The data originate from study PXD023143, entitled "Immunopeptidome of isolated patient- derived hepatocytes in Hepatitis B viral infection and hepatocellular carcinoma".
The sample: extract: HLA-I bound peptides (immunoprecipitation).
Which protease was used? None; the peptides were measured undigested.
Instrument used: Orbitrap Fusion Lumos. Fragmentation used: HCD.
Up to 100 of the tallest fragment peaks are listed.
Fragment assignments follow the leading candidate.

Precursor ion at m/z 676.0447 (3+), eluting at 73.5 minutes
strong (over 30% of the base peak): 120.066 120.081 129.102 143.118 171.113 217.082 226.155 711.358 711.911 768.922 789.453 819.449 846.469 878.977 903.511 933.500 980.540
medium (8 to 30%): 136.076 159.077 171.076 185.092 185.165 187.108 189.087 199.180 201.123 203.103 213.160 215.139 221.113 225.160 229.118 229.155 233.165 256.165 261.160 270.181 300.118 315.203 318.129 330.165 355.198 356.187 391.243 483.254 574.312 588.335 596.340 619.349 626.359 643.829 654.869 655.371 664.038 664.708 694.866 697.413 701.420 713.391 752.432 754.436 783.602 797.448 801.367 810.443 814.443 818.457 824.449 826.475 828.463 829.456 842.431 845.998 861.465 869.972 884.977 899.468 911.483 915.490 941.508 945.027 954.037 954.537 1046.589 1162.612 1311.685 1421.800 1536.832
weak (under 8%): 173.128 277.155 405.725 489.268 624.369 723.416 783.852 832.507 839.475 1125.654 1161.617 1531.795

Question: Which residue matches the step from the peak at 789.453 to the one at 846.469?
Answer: The gap is 57.016, which matches glycine (G), residue mass 57.021.

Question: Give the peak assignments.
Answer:
- 120.07: y(1)
- 143.12: a(2)
- 171.11: b(2)
- 173.13: int(LS-CO)
- 185.17: int(LV-CO)
- 189.09: int(DT-CO)
- 201.12: int(LS)
- 203.10: y(2)-H2O
- 213.16: int(LV)
- 217.08: int(DT)
- 221.11: y(2)
- 226.16: int(PK)
- 229.12: int(LD)
- 270.18: b(3)
- 318.13: y(3)-H2O
- 330.17: int(IDT)
- 355.20: int(PKE)
- 483.25: int(PKEGA)
- 596.34: int(PKEGAL)
- 619.35: b(13) 2+
- 624.37: b(6)
- 752.43: b(8)
- 789.45: y(7)
- 828.46: y(8)-H2O
- 846.00: b(17) 2+
- 846.47: y(8)
- 869.97: y(17)-H2O 2+
- 878.98: y(17) 2+
- 903.51: b(18) 2+
- 915.49: y(9)-H2O
- 933.50: y(9)
- 945.03: b(19)-H2O 2+
- 954.04: b(19) 2+
- 954.54: b(19) 2+ isotope
- 980.54: b(10)
- 1046.59: y(10)
- 1161.62: y(11)
- 1531.80: y(15)

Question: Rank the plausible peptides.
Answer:
- GLVPKEGALDLSGLRAIDTT (prob. 0.99)